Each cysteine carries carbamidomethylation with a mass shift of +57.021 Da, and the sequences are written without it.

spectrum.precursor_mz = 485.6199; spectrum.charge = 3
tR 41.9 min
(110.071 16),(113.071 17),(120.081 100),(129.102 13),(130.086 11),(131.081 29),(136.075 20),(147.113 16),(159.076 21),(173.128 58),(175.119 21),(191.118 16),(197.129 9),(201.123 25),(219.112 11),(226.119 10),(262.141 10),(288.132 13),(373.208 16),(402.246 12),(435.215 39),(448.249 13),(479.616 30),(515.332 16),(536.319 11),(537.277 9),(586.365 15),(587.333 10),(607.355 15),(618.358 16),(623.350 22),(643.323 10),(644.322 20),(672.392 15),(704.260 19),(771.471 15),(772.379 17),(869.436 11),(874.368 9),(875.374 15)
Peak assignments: parent-H2O(3+) = 479.616 | b5-NH3 = 623.350 | y1 = 175.119 | y4 = 515.332 | y5 = 586.365 | y11(2+) = 607.355 | y3 = 402.246
What it could be:
  QLLREASAALQVR	90%
Modifications: none
Molecular formula: C62H111N21O19
Theoretical neutral mass: 1453.8365 Da
Error: +0.9 ppm
Explained intensity: 17%
Cleavages seen: 5 of 12
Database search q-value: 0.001
Measured neutral mass: 1453.838 Da

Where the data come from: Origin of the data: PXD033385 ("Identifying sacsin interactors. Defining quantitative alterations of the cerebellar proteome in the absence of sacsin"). Species listed for the study: Homo sapiens and Mus musculus. Enzyme: trypsin. Fragmentation | HCD.